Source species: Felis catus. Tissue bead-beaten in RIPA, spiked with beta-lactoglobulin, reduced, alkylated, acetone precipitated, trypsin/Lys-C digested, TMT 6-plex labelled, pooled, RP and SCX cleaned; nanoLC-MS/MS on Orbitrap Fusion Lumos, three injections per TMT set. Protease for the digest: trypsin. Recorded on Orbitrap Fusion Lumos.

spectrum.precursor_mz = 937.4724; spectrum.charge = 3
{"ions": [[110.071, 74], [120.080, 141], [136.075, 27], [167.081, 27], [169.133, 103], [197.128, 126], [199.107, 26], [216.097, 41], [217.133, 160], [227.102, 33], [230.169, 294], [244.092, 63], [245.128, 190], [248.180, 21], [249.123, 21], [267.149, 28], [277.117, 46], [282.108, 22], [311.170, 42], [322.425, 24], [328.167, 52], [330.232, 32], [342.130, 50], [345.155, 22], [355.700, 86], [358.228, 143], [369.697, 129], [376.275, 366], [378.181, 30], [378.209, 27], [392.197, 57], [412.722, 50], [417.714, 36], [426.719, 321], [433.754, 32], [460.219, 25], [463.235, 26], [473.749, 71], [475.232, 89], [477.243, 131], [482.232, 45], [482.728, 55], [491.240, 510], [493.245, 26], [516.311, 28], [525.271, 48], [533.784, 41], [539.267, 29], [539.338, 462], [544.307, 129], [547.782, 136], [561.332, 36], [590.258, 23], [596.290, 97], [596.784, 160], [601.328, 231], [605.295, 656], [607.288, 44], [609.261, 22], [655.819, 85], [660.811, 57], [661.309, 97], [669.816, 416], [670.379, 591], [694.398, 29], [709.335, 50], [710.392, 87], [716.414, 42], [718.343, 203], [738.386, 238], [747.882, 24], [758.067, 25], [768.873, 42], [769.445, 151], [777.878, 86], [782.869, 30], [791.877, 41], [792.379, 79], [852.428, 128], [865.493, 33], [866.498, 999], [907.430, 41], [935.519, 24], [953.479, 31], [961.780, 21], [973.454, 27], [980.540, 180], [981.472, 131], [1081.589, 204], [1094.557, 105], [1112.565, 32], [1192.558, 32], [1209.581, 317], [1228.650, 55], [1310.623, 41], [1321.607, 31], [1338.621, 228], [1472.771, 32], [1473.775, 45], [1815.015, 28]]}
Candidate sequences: {"[+229.1629]-QWGHNELDEPFFTNPVMYK[+229.1629]": 0.99}
Calculated monoisotopic mass: 2809.3940 Da
Explained intensity: 87%
Backbone bonds with an ion: 18 of 18
From protein: 2-oxoadipate dehydrogenase complex component E1 (DHTKD1, A0ABI7Y358)
Residues: 433-451
Ions assigned: 866.50 is y5; 605.30 is b8(2+); 670.38 is y3; 491.24 is b6(2+); 539.34 is y2; 669.82 is b9(2+); 376.28 is y1; 426.72 is b5(2+); 1209.58 is b8; 230.17 is whole tag; 738.39 is b4; 601.33 is b3; 1338.62 is b9; 1081.59 is y7; 718.34 is b10(2+); 245.13 is PF internal; 980.54 is y6; 217.13 is PF-28 internal; 596.78 is b8-17(2+); 769.45 is y4; 358.23 is b1; 120.08 is immonium F; 547.78 is b7(2+); 981.47 is b6; 544.31 is b2; 369.70 is b4(2+); 852.43 is b5; 197.13 is PV internal; 1094.56 is b7; 169.13 is PV-28 internal; 661.31 is b9-17(2+); 596.29 is b8-18(2+); 710.39 is a4; 110.07 is immonium H; 244.09 is NE internal; 660.81 is b9-18(2+); 392.20 is PFF internal; 1228.65 is y8; 482.73 is b6-17(2+); 328.17 is PVM internal; 342.13 is DEP internal; 709.34 is b10-18(2+); 482.23 is b6-18(2+); 1473.78 is y10 M+1; 607.29 is PFFTN internal; 311.17 is NPV internal; 216.10 is TN internal; 791.88 is b11(2+); 1310.62 is a9; 417.71 is b5-18(2+); 227.10 is EP internal; 1192.56 is b8-17; 330.23 is a1; 433.75 is y5(2+); 1472.77 is y10; 953.48 is a6; 1321.61 is b9-17; 782.87 is b11-18(2+); 539.27 is b7-17(2+); 516.31 is a2; 136.08 is immonium Y; 493.25 is PFFT internal; 199.11 is EP-28 internal; 460.22 is FTNP internal; 249.12 is FT internal